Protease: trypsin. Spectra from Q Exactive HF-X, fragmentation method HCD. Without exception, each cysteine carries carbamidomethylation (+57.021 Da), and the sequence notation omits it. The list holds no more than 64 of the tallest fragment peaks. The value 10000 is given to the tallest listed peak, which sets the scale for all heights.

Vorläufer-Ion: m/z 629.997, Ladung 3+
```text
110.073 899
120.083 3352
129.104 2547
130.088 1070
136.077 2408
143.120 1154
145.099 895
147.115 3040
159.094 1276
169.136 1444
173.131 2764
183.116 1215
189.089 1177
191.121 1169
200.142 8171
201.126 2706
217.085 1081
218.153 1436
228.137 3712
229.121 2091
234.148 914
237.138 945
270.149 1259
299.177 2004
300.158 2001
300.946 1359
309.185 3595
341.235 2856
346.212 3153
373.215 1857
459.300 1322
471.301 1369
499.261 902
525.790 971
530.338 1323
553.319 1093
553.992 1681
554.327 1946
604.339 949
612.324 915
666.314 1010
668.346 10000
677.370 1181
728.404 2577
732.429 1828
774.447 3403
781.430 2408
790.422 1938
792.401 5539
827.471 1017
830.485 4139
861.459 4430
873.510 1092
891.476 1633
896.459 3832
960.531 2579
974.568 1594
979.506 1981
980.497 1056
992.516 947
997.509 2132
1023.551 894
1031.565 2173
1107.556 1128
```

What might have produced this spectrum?
1. RIAPDDIDTVDM[Oxidation]AIGAAK (99%)

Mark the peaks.
y1-H2O: 129.104
y1-NH3: 130.088
y3^2+: 145.099
y1: 147.115
y2-H2O: 200.142
y2-NH3: 201.126
y2: 218.153
b3: 341.235
y4: 346.212
y5: 459.300
b9^2+: 499.261
y6: 530.338
b5: 553.319
b6: 668.346
y7: 677.370
y8-CH4SO: 728.404
b7: 781.430
y8: 792.401
y9-CH4SO: 827.471
y9: 891.476
b8: 896.459
b9-H2O: 979.506
y10: 992.516
b9: 997.509
y11: 1107.556